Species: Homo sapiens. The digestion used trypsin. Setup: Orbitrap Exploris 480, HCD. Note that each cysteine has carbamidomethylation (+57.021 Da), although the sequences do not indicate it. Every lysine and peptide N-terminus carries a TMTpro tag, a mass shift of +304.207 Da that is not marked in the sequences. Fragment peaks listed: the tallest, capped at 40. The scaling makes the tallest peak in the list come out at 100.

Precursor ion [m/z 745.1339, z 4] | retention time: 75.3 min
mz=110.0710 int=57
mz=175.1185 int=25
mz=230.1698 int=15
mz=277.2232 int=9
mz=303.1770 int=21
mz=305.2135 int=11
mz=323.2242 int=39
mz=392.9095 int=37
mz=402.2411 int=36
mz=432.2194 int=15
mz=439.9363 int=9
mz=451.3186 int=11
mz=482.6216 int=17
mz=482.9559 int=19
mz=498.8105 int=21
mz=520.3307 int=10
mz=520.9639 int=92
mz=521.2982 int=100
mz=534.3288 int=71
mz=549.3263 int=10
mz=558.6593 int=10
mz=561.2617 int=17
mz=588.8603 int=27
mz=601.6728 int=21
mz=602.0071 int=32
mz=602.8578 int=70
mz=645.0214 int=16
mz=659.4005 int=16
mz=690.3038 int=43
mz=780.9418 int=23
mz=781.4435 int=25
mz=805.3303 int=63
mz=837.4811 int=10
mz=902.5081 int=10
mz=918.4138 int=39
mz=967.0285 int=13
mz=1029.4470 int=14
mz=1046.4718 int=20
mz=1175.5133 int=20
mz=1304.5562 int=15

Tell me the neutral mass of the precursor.
The calculation (m/z − 1.00728) × 4 returns 2976.506 Da.

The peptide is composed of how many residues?
20 residues long.

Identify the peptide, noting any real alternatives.
KMQAHIQDLEEQLDEEEGAR, probability 0.99

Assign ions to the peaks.
521.2982: b8+++ M+1; 520.9639: b8+++; 534.3288: b4++; 602.8578: b5++; 805.3303: y7+; 110.0710: H immonium; 690.3038: y6+; 918.4138: y8+; 402.2411: b5+++; 602.0071: b10+++ M+1; 781.4435: b8++ M+1; 175.1185: y1+; 780.9418: b8++; 303.1770: y3+; 498.8105: b3++; 601.6728: b10+++; 1046.4718: y9+; 1175.5133: y10+; 482.9559: b7+++ M+1; 561.2617: y5+; 482.6216: b7+++; 659.4005: b6++; 1304.5562: y11+; 432.2194: y4+; 1029.4470: y9-NH3+; 305.2135: whole tag; 558.6593: b9+++; 837.4811: b9++; 439.9363: b6+++

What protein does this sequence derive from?
Myosin-10 (MYH10, P35580), residues 947 to 966.